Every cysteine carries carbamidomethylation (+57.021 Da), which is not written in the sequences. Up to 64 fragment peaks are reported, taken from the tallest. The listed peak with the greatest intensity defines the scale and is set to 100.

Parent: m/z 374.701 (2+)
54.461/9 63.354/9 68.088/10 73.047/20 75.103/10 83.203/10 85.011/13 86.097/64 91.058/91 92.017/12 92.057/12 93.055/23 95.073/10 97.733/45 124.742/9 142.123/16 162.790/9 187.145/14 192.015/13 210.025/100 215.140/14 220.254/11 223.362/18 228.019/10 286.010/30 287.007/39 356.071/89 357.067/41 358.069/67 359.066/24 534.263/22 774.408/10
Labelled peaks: 534.263 y5, 215.140 b2, 187.145 a2, 86.097 imm(L/I)
Rank 1: ITSSGQR
Confidence: 0.60
Also possible: none of these (confidence 0.40)
Precursor neutral mass: 747.387 Da

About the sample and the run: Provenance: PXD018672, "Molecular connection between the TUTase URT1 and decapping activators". Sample: Arabidopsis thaliana. Proteolysis was carried out with trypsin.